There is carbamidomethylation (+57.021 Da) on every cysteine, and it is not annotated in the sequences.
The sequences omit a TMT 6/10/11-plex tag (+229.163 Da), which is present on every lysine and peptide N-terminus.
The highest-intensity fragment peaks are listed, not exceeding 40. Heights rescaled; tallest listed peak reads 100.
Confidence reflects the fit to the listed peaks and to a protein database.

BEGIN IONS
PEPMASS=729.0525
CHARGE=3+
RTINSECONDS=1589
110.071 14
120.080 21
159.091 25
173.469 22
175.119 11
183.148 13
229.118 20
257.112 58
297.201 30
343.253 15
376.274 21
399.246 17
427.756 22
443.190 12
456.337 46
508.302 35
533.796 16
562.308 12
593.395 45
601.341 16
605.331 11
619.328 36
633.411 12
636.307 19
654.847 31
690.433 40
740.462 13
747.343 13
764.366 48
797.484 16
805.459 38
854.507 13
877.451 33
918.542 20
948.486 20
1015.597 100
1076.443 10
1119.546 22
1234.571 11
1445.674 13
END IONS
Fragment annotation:
764.366 y6
456.337 b2
593.395 b3
619.328 b10^2
877.451 y7
654.847 b11^2
297.201 b3^2
427.756 b6^2
1119.546 y10
120.080 immonium F
948.486 y8
636.307 y5
399.246 b5^2
533.796 b8^2
797.484 b5
343.253 b1
110.071 immonium H
1445.674 y14
747.343 y6-17
854.507 b6
740.462 b4
562.308 b9^2
175.119 y1
1234.571 y11
Top hit: ILHFGGPDGNAIQNFAER 90%
Chemical formula: C95[13C]4H150N27[15N]O28
Mass error: +3.6 ppm
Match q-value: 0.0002
Protein: Iron-sulfur cluster assembly factor IBA57 homolog, mitochondrial (CTHT_0070650, G0SHN3)
Species: Chaetomium thermophilum
Neutral mass: 2184.136 Da
Order not fixed by the main ion series: N14-E17

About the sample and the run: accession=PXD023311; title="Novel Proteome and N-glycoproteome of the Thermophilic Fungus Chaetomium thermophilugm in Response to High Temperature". The sample derives from Thermochaetoides thermophila. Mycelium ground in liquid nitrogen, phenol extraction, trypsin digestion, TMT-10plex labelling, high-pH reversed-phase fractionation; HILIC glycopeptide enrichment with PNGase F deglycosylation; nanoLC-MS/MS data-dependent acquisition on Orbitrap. Conditions of this sample: strain: CGMCC 3.17990; material: mycelium; medium: CCM medium; time: 3 days growth; temperature: 30, 50 and 55 °C mixed in one TMT set; fraction: 10. Proteins were digested with trypsin. MS instrument: Q Exactive Plus | fragmentation: HCD.